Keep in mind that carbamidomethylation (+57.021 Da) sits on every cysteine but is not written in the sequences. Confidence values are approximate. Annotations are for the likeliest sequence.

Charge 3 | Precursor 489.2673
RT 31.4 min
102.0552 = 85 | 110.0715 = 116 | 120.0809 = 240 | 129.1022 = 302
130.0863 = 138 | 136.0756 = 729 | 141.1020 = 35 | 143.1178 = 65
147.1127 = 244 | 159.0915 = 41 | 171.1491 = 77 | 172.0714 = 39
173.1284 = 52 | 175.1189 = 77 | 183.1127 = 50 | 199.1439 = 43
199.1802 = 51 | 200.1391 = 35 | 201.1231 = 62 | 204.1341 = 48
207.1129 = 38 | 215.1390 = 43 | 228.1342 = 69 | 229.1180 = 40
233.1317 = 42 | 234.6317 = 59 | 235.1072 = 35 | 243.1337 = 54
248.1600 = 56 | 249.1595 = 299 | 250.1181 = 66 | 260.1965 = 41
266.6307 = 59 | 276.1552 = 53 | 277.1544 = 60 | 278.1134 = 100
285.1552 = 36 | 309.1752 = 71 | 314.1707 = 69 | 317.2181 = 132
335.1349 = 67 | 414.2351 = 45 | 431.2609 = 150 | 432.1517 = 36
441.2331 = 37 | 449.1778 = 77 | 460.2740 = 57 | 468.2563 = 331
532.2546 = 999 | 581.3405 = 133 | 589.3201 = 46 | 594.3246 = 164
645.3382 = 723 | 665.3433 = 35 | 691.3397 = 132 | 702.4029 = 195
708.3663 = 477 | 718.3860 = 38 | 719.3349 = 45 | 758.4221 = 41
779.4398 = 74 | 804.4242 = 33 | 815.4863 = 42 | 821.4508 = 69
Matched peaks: 147.1127 is y1 +K, 260.1965 is y2 +L, 317.2181 is y3 +G, 431.2609 is y4 +N, 594.3246 is y5 +Y, 708.3663 is y6 +N, 821.4508 is y7 +I, 532.2546 is b4, 266.6307 is b4^2, 645.3382 is b5 +I, 758.4221 is b6 +I, 129.1022 is y1-18, 130.0863 is y1-17, 414.2351 is y4-17, 691.3397 is y6-17, 804.4242 is y7-17, 468.2563 is b4-64, 581.3405 is b5-64, 314.1707 is b5-18^2, 172.0714 is int(NG), 200.1391 is int(IN-28), 201.1231 is int(LD-28), 228.1342 is int(IN), 229.1180 is int(LD), 250.1181 is int(NY-28), 278.1134 is int(NY), 285.1552 is int(NGL), 335.1349 is int(YNG), 449.1778 is int(NYNG), 136.0756 is Imm-Y
Rank 1: M(+15.99)RLDIINYNGLK (prob. 99%)
Formula: C64H108N18O19S
Calculated mass: 1464.7759 Da
Precursor error: +2.9 ppm
Explained intensity: 70%
Protein match: UDP-N-acetylmuramoyl-tripeptide--D-alanyl-D-alanine ligase (murF, A3DE30)
Precursor neutral mass: 1464.780 Da
Residues the ladder does not order: M1-D4
Probably mixed in: YIIEAIEK, 2+, precursor 489.78. Ions: 276.1552 is y2, 277.1544 is b2, 460.2740 is y4, 589.3201 is y5, 702.4029 is y6, 815.4863 is y7

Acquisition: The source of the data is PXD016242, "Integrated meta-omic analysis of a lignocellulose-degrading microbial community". Sample details: organism: SEM1b microbial consortium (Ruminiclostridium thermocellum, Coprothermobacter proteolyticus, Methanothermobacter thermautotrophicus and others); material: cells from culture; medium: spruce cellulose medium; time: 23 h. The proteins were cleaved with trypsin. The instrument in this experiment was Q Exactive; ions were fragmented by HCD.